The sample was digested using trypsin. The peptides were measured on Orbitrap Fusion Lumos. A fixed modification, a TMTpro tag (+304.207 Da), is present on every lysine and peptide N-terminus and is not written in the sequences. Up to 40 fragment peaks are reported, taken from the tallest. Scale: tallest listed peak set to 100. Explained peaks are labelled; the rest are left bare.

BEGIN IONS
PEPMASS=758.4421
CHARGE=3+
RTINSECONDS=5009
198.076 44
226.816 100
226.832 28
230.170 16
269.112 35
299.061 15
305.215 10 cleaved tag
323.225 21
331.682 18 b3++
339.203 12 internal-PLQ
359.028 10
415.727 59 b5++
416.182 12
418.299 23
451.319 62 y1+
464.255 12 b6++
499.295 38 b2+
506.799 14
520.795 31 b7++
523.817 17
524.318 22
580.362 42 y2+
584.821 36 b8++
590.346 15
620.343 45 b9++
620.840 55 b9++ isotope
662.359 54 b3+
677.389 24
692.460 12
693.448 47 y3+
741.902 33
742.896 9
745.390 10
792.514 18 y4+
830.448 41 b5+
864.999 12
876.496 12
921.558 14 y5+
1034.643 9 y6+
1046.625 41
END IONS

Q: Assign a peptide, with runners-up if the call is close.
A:
* GHYPAPLQALEVIQ(+0.98)K 0.99

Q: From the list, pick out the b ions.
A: b2, b3, b5, b6, b7, b8 and b9.

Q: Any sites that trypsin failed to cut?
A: None.

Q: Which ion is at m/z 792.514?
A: m/z 792.514 is assigned as y4+, that is, the last 4 residues (VIQK), charge 1+.

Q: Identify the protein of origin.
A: enoyl-CoA hydratase (Bd1836, Q6MM12), residues 248 to 262.